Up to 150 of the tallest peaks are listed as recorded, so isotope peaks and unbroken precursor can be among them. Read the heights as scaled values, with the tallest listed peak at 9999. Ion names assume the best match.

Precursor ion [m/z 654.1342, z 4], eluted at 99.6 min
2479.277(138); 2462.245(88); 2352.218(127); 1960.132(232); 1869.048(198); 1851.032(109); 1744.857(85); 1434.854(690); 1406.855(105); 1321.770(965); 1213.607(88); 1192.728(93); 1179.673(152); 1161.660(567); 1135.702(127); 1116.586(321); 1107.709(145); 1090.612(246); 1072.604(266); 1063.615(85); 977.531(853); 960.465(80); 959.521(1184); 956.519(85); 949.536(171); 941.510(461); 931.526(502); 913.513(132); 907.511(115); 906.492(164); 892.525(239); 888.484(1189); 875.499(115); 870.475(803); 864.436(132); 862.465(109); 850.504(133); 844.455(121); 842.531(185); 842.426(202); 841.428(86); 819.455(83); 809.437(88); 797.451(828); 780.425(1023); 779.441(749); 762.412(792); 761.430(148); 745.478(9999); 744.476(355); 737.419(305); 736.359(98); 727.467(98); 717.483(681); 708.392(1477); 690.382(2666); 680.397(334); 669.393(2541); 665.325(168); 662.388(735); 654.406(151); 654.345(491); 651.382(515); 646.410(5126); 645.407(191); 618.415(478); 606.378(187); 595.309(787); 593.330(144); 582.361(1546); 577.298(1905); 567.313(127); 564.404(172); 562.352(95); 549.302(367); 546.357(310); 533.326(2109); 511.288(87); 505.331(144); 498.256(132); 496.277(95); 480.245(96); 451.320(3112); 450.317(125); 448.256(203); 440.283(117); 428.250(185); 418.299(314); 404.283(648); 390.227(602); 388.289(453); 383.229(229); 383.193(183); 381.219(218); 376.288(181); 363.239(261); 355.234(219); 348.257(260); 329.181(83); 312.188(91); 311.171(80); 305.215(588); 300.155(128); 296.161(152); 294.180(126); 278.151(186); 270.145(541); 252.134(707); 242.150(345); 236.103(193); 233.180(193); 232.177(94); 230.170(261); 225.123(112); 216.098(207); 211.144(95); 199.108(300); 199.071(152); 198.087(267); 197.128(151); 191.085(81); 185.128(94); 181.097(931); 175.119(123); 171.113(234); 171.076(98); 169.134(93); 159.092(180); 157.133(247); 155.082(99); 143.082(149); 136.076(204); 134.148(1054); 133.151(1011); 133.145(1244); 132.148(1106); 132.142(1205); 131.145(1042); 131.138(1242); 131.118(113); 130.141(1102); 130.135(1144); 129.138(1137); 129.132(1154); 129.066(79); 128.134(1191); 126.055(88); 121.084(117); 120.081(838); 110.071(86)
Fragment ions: 128.13 = reporter ion | 129.13 = reporter ion | 129.14 = reporter ion | 130.14 = reporter ion | 130.14 = reporter ion | 131.14 = reporter ion | 131.15 = reporter ion | 132.14 = reporter ion | 132.15 = reporter ion | 133.15 = reporter ion | 133.15 = reporter ion | 134.15 = reporter ion | 157.13 = internal AI-CO | 169.13 = internal VP-CO | 171.11 = internal LG | 181.10 = internal PT[-18.0106] | 185.13 = internal AI | 197.13 = internal VP | 198.09 = internal QS-H2O | 199.11 = internal PT | 211.14 = internal IP | 216.10 = internal QS | 242.15 = internal IQ | 252.13 = internal PTA-H2O | 270.15 = internal PTA | 278.15 = internal PPT[-18.0106] | 294.18 = internal VPP | 300.16 = internal LGE | 305.22 = intact tag | 311.17 = internal IQS-H2O | 329.18 = internal IQS | 376.29 = a1 | 383.19 = internal T[-18.0106]LGE | 383.23 = internal IPTA | 390.23 = y4-H2O 2+ | 404.28 = b1 | 448.26 = internal PPT[-18.0106]LG | 451.32 = y1 | 480.25 = internal PT[-18.0106]LGE | 505.33 = a2 | 511.29 = internal PTAIQ | 533.33 = b2 | 577.30 = internal PPT[-18.0106]LGE | 582.36 = y2 | 593.33 = internal PT[-18.0106]LGEI | 618.42 = a3 | 646.41 = b3 | 651.38 = y3-H2O | 669.39 = y3 | 717.48 = a4 | 727.47 = b4-H2O | 745.48 = b4 | 779.44 = y4-H2O | 780.43 = y4-NH3 | 797.45 = y4 | 842.53 = b5 | 892.53 = y5-H2O | 1107.71 = a8 | 1135.70 = b8 | 1161.66 = y8-H2O | 1179.67 = y8 | 1192.73 = b9 | 1321.77 = b10 | 1406.86 = a11 | 1434.85 = b11 | 1851.03 = y15-H2O | 1869.05 = y15
First choice: [+304.2071]-VELVPPT[-18.0106]LGEIPTAIQSMK[+304.2071], probability 0.55; alternatively [+304.2071]-VELVPPTLGE[-18.0106]IPTAIQSMK[+304.2071], probability 0.30; alternatively another sequence or form, probability 0.15
Positional isomers that this scan does not fully resolve.

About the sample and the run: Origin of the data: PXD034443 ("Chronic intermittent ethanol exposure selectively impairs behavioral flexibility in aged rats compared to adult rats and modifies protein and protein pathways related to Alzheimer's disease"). Source organism: Rattus norvegicus. Sample details: material: hippocampus; time: aged (70 weeks old at start); tmt mix: ethanol gavage and water gavage rats; fraction: 11. Protease for the digest: trypsin. Mass spectrometer: Q Exactive HF.